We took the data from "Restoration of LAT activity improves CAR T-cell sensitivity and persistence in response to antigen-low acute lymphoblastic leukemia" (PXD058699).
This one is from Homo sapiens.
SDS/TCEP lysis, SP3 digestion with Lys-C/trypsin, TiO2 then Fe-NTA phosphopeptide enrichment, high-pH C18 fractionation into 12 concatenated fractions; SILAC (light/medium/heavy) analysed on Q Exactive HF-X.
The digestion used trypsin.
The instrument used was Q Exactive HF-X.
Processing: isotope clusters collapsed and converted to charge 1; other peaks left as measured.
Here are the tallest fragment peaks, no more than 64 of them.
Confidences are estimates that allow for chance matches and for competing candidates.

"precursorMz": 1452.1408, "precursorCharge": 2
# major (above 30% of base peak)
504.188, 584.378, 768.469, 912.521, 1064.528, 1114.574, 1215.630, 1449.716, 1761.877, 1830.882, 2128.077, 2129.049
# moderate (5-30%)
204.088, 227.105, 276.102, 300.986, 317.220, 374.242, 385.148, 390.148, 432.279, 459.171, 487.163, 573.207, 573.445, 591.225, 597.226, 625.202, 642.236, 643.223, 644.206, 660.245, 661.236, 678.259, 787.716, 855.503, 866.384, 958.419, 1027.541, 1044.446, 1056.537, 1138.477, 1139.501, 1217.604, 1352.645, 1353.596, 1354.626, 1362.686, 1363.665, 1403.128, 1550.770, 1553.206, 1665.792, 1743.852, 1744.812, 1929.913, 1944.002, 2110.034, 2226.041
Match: M[Oxidation]QNNSSPSIS[Phospho]PNTSFTSDGSPSPLGGIK [90%] or M[Oxidation]QNNSSPS[Phospho]ISPNTSFTSDGSPSPLGGIK [10%]
Modifications: oxidation on M1 and phosphorylation on S10 | Formula: C117H188N33O49PS | Explained intensity: 74% | Bonds covered: 18 of 27 | Source protein: 5'-3' exoribonuclease 2 (XRN2, Q9H0D6) | Residues: 466-493 | Species: Homo sapiens | Stretches of unproven order: M1-Q2, P7-S10, P11-N12, P21-S22, P23-L24, G26-K28
Fragment matches, taking the likeliest candidate: 317.220 y3, 374.242 y4, 584.378 y6, 768.469 y8, 855.503 y9, 912.521 y10, 1027.541 y11, 1114.574 y12, 1215.630 y13, 1362.686 y14, 1449.716 y15, 1550.770 y16, 1761.877 y18, 2226.041 y22, 276.102 b2, 390.148 b3, 504.188 b4, 591.225 b5, 678.259 b6, 1743.852 y18-H2O, 1744.812 y18-NH3, 1830.882 y19-H3PO4, 1944.002 y20-H3PO4, 2128.077 y22-H3PO4, 1064.528 y22-H3PO4++, 487.163 b4-NH3, 573.207 b5-H2O, 660.245 b6-H2O, 661.236 b6-NH3, 1044.446 b10-H3PO4, 1403.128 precursor-H3PO4++